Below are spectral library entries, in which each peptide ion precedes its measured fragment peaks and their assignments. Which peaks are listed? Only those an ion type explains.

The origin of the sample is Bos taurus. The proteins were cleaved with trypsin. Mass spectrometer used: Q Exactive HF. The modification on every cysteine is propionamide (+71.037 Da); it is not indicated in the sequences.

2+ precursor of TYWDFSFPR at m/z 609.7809
120.081/181 (F immonium)
136.076/186 (Y immonium)
159.091/311 (W immonium)
175.119/104 (y_1+)
235.107/48 (internal-FS)
237.123/1000 (a_2+)
255.145/79 (y_2-NH3+)
265.118/136 (b_2+)
272.172/96 (y_2+)
419.240/57 (y_3+)
469.210/69 (y_7-NH3++)
506.271/142 (y_4+)
653.340/290 (y_5+)
768.364/314 (y_6+)
954.442/445 (y_7+)
Chance of being right: 99%

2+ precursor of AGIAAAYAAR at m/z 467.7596
86.097/1000 (L/I immonium)
101.071/33 (a_2+)
129.066/20 (b_2+)
136.076/42 (Y immonium)
143.117/48 (internal-GI-CO)
157.134/28 (internal-IA-CO)
171.112/60 (internal-GI)
175.119/75 (y_1+)
185.129/25 (internal-IA)
214.156/27 (a_3+)
242.149/157 (b_3+)
246.156/16 (y_2+)
285.193/32 (a_4+)
313.188/49 (b_4+)
317.192/29 (y_3+)
356.229/28 (a_5+)
384.222/17 (b_5+)
480.255/73 (y_4+)
551.292/167 (y_5+)
622.330/216 (y_6+)
693.367/205 (y_7+)
Chance of being right: 99%

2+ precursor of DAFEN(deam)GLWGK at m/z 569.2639
84.045/62 (E-H2O immonium)
84.081/60 (K-NH3 immonium)
86.097/384 (L/I immonium)
88.039/42 (a_1+)
102.055/38 (E immonium)
120.081/1000 (F immonium)
129.102/114 (y_1-H2O+)
130.087/28 (y_1-NH3+)
147.113/67 (y_1+)
159.077/371 (a_2+)
159.091/62 (W immonium)
186.123/37 (y_2-H2O+)
187.071/233 (b_2+)
191.117/28 (internal-AF-CO)
204.134/151 (y_2+)
219.112/24 (internal-AF)
249.123/181 (internal-FE-CO)
277.117/127 (internal-FE)
334.138/59 (b_3+)
390.212/208 (y_3+)
392.144/23 (internal-FEN(deam))
415.181/22 (internal-EN(deam)GL)
503.298/22 (y_4+)
560.316/104 (y_5+)
675.344/382 (y_6+)
786.380/114 (y_7-H2O+)
804.389/209 (y_7+)
951.455/99 (y_8+)
Chance of being right: 99%

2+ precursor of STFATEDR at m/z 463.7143
74.061/37 (T immonium)
84.044/66 (E-H2O immonium)
88.039/72 (D immonium)
102.055/155 (E immonium)
112.087/28 (R-NH3 immonium)
120.081/1000 (F immonium)
161.092/473 (a_2+)
171.077/112 (b_2-H2O+)
175.119/395 (y_1+)
189.087/460 (b_2+)
191.117/180 (internal-FA-CO)
219.113/144 (internal-FA)
221.128/105 (internal-TF-CO)
249.123/24 (internal-TF)
273.119/49 (y_2-NH3+)
287.135/52 (y_5-H2O++)
290.146/202 (y_2+)
318.144/229 (b_3-H2O+)
320.157/27 (internal-TFA)
336.155/36 (b_3+)
360.668/149 (y_6-H2O++)
369.674/33 (y_6++)
419.188/119 (y_3+)
454.706/53 (parent-H2O++)
520.236/545 (y_4+)
573.259/70 (y_5-H2O+)
591.273/644 (y_5+)
720.329/39 (y_6-H2O+)
738.340/452 (y_6+)
Chance of being right: 99%